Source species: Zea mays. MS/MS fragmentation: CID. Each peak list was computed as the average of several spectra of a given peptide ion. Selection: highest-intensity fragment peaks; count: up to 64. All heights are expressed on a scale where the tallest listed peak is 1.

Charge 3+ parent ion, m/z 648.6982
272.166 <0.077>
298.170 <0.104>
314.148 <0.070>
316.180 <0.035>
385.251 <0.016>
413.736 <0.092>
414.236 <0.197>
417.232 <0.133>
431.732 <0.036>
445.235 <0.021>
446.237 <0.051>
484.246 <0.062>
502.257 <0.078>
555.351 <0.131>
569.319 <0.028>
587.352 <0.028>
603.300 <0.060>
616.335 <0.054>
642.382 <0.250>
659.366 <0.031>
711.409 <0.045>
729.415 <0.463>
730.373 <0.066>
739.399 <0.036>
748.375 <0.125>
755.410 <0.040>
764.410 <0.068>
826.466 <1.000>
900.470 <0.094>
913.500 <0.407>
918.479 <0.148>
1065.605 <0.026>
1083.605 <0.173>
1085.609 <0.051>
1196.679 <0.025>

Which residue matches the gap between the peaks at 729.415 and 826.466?
Difference 97.051, in line with proline (P) (residue mass 97.053).

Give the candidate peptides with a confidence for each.
TTLTPSFLGLSPSSGLLPR
Reliability: near certain
Alternatives: none in contention

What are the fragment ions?
272.166 y2 | 298.170 b3-18 | 316.180 b3 | 385.251 y3 | 413.736 y8^2+ | 417.232 b4 | 445.235 int PSFL | 502.257 int PSFLG | 555.351 y5 | 642.382 y6 | 711.409 y7-18 | 729.415 y7 | 730.373 b7-18 | 748.375 b7 | 755.410 y15-18^2+ | 764.410 y15^2+ | 826.466 y8 | 900.470 b9-18 | 913.500 y9 | 918.479 b9 | 1083.605 y11 | 1196.679 y12